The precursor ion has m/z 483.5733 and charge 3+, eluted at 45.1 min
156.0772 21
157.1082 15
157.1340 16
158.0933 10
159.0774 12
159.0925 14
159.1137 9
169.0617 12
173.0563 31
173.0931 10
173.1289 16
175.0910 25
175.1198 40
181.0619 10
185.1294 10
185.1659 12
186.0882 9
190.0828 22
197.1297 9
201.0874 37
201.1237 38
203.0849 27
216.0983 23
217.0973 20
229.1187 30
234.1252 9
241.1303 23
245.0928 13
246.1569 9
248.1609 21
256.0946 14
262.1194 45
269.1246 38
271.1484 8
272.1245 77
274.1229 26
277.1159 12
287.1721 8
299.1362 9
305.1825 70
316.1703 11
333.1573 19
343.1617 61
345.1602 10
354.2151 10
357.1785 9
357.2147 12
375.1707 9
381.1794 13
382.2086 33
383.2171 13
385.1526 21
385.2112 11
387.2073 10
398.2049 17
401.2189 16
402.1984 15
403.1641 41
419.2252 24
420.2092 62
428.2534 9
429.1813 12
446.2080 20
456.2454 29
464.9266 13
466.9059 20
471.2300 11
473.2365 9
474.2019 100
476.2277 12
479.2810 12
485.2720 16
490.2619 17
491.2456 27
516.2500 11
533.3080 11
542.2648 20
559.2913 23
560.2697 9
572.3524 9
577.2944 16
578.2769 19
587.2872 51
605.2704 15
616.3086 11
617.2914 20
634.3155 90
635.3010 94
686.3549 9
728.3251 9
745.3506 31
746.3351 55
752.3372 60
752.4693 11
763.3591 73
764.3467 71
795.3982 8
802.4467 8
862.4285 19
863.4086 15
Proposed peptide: MAAEAIVEGSANGTK (prob. 99%)
Modified residues: none
Molecular formula: C59H101N17O23S
Calculated monoisotopic mass: 1447.6977 Da
Explained intensity: 44%
Backbone bonds with an ion: 12 of 14
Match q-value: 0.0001
Species: Chlamydomonas reinhardtii
Residues whose order the peaks leave open: M1-A2, T14-K15
Interpreted peaks: 175.0910 a2, 203.0849 b2, 216.0983 internal GSA, 248.1609 y2, 272.1245 internal AAE, 274.1229 b3, 287.1721 y3-H2O, 305.1825 y3, 343.1617 internal AAEA, 375.1707 a4, 385.1526 b4-H2O, 385.2112 internal AEAI, 401.2189 y4-H2O, 402.1984 y4-NH3, 403.1641 b4, 419.2252 y4, 446.2080 a5, 473.2365 y5-NH3, 474.2019 b5, 490.2619 y5, 559.2913 a6, 560.2697 y6-NH3, 577.2944 y6, 587.2872 b6, 616.3086 y7-H2O, 617.2914 y7-NH3, 634.3155 y7, 686.3549 b7, 745.3506 y8-H2O, 746.3351 y8-NH3, 763.3591 y8, 862.4285 y9

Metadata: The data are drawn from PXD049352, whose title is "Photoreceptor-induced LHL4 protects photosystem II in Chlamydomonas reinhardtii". Sample from Chlamydomonas reinhardtii. Digest: trypsin. The instrument was Orbitrap Exploris 480.